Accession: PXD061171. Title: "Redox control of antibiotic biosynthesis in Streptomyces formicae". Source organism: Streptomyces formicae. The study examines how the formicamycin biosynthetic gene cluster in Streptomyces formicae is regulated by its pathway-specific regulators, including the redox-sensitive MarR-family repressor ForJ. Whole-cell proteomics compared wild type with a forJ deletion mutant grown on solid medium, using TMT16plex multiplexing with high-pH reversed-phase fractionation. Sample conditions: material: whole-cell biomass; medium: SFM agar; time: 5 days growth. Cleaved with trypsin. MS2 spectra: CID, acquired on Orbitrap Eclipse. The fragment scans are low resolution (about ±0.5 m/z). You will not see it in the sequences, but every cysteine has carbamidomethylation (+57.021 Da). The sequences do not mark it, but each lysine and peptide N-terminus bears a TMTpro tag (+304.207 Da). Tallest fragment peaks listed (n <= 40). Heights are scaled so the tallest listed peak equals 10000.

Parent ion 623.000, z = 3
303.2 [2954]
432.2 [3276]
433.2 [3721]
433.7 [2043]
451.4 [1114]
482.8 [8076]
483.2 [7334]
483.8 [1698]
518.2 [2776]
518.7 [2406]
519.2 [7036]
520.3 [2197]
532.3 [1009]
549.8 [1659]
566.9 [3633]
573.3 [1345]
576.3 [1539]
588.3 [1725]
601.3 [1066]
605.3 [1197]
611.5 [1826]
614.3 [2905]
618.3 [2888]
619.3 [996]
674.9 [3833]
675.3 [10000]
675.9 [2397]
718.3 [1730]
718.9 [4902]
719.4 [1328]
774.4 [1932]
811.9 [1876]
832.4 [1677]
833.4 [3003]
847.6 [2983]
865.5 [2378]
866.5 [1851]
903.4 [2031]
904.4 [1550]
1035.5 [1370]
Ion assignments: 303.2 = y_3, 432.2 = y_4, 519.2 = y_5, 618.3 = y_6, 832.4 = y_8, 903.4 = y_9, 433.2 = b_1, 532.3 = b_2, 865.5 = b_5, 482.8 = b_6^2+, 1035.5 = b_7, 518.2 = b_7^2+, 675.3 = b_10^2+, 718.9 = b_11^2+, 811.9 = b_13^2+, 601.3 = y_6-NH3, 566.9 = b_8-H2O^2+, 520.3 = y_5 isotope, 619.3 = y_6 isotope
Rank 1: QVFDAVADVVSEGAR
Estimated confidence: secure, 99%
Modifications: only the fixed ones
Formula: C75[13C]7H132N20[15N]2O27
Monoisotopic mass: 1865.9808 Da
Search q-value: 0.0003